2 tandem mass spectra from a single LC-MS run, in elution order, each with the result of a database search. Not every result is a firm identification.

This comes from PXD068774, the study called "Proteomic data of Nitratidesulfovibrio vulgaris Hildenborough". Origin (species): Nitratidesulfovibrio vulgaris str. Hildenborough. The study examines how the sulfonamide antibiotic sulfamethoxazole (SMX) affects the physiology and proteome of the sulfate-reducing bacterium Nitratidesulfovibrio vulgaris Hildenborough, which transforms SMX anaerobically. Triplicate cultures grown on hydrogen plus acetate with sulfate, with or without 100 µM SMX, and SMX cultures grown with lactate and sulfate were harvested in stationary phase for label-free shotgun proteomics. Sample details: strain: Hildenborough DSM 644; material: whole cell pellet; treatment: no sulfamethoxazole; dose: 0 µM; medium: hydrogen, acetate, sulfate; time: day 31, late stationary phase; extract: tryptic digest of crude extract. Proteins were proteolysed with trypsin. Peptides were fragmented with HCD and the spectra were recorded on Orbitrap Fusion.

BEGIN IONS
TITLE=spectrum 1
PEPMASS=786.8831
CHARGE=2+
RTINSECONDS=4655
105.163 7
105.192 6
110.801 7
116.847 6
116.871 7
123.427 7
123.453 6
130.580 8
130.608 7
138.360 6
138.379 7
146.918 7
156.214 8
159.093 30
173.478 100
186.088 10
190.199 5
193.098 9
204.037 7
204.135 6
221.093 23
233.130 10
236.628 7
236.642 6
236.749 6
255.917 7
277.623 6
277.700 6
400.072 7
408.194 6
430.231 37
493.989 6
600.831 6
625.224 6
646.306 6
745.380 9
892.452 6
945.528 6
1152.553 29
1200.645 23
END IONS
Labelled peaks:
y1 +K[+57.0215]	204.135
y3 +PE	430.231
y5 +TD	646.306
y6 +V	745.380
y7 +F	892.452
y9 +PY	1152.553
b2 +GY	221.093
a2	193.098
int PYF	408.194
Putative IDs:
  GYLSPYFVTDPEK[+57.0215] - 40%
  GYLSPYFVTDPE[+57.0215]K - 35%
  something else - 25%

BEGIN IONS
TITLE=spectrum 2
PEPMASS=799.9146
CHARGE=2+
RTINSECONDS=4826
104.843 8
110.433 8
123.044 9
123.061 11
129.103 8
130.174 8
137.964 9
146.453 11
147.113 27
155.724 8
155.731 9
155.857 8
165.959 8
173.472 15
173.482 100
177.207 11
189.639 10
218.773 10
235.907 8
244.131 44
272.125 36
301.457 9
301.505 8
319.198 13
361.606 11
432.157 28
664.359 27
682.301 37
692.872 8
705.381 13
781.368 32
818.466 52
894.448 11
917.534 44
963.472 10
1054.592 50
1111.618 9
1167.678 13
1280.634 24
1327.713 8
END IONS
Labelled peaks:
y1 +K	147.113
y3 +TA	319.198
y7	705.381
y8 +I	818.466
y9 +V	917.534
y10 +H	1054.592
y11 +I	1167.678
y12 +C[+57.0215]	1327.713
y12^2	664.359
b2 +[+57.0215]-DV	272.125
b3 +C[+57.0215]	432.157
b5 +IH	682.301
b6 +V	781.368
b7 +I	894.448
b11	1280.634
y1-18	129.103
b8-18	963.472
a2	244.131
Putative IDs:
  [+57.0215]-DVC[+57.0215]IHVISLADTAK - 45%
  D[+57.0215]VC[+57.0215]IHVISLADTAK - 20%
  something else - 35%